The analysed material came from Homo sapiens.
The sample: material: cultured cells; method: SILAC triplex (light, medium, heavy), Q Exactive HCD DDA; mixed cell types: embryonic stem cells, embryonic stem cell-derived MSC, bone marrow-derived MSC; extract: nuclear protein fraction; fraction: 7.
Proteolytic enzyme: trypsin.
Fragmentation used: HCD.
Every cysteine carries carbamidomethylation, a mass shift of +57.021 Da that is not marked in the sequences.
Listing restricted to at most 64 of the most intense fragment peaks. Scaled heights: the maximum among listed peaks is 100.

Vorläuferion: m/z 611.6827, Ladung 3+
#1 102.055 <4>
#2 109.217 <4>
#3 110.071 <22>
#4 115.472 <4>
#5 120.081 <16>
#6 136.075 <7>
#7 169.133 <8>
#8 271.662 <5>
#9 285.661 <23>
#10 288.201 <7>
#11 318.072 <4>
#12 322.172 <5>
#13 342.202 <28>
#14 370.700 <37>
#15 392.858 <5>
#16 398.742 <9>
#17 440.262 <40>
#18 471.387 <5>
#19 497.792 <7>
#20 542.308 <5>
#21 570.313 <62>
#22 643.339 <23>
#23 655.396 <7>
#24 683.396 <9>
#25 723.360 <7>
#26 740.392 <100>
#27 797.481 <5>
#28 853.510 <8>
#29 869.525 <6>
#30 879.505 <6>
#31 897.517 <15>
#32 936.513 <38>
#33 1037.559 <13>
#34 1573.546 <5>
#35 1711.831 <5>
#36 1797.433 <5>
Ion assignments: {"y6": 740.39, "b4": 570.31, "b7-H2O++": 440.26, "y8": 936.51, "y6++": 370.70, "b5++": 342.20, "y5": 643.34, "b4++": 285.66, "imm. H": 110.07, "y9": 1037.56, "b6++": 398.74, "b5": 683.40, "imm. Y": 136.08, "b8++": 497.79, "y6-NH3": 723.36, "y2": 288.20, "y5++": 322.17, "imm. E": 102.06}
Putative IDs:
  RLYHILTPVPPEELR, 99%
Modifications: none | Monoisotopic mass: 1832.0309 Da | Precursor error: -2.5 ppm | Intensity explained: 79% | Protein: Polynucleotide 5'-hydroxyl-kinase NOL9 (NOL9, Q5SY16) | Species: Homo sapiens | Neutral mass: 1832.026 Da | Stretches of unproven order: R1-H4, P11-E13, L14-R15